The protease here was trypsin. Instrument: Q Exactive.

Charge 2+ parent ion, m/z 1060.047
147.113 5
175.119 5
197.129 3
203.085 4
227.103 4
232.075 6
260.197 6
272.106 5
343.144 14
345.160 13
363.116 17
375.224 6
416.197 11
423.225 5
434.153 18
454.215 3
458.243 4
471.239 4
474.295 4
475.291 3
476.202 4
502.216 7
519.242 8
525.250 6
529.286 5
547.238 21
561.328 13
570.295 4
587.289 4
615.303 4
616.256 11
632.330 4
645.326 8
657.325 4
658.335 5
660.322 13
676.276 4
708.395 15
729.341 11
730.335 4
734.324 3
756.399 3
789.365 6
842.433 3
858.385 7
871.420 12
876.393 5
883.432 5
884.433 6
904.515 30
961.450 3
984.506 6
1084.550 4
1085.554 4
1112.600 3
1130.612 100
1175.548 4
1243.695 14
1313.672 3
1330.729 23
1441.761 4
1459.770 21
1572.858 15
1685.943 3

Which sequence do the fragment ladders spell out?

The precursor ion at m/z 1060.047 carries charge 2+, so its neutral mass is 2118.079 Da.

y ions in order from the C-terminus, measured from water plus a proton (19.018):
y1 147.113: +128.095 = K
y2 260.197: +113.084 = L/I
y3 375.224: +115.027 = D
y4 474.295: +99.071 = V
y5 561.328: +87.033 = S
y6 708.395: +147.067 = F
y8 904.515: +196.120 = a mass that would fit P + V
y10 1130.612: +226.097 = a mass that would fit E + P
y11 1243.695: +113.083 = L/I
y12 1330.729: +87.034 = S
y13 1459.770: +129.041 = E
y14 1572.858: +113.088 = L/I
y15 1685.943: +113.085 = L/I
Delta mass, final y ion to intact peptide (MH+): 433.14 = a stretch of undetermined residues

Starting from a proton (1.007), the b series reads from the N-terminus:
b2 203.085: +202.078 = a mass that would fit A + M, or D + S, or T + T
b3 363.116: +160.031 = C(+57.02)
b4 434.153: +71.037 = A
b5 547.238: +113.085 = L/I
b6 660.322: +113.084 = L/I
b7 789.365: +129.043 = E
b8 876.393: +87.028 = S

Partial sequence: <202.078>C(+57.02)ALLESL<226.097><196.120>FSVDLK. L = Leu or Ile.

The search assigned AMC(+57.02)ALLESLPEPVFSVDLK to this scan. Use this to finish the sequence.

The gap of 202.078 is AM, calculated 202.078.
The gap of 226.097 is PE, calculated 226.095.
The gap of 196.120 is PV, calculated 196.121.
Total: 2118.074 Da calculated, 2118.079 Da from the precursor.

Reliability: high, 99%
Peak annotations: 147.113 = y1; 260.197 = y2; 375.224 = y3; 474.295 = y4; 561.328 = y5; 708.395 = y6; 904.515 = y8; 1130.612 = y10; 1243.695 = y11; 1330.729 = y12; 1459.770 = y13; 1572.858 = y14; 1685.943 = y15; 203.085 = b2; 363.116 = b3; 434.153 = b4; 547.238 = b5; 660.322 = b6; 789.365 = b7; 876.393 = b8; 1112.600 = y10-H2O; 1441.761 = y13-H2O; 858.385 = b8-H2O; 519.242 = a5; 632.330 = a6; 197.129 = PV internal; 227.103 = PE internal; 232.075 = C(+57.02)A internal; 345.160 = C(+57.02)AL internal; 423.225 = PEPV internal; 458.243 = C(+57.02)ALL internal; 476.202 = MC(+57.02)AL internal; 570.295 = PEPVF internal; 645.326 = PVFSVD internal; 657.325 = PEPVFS internal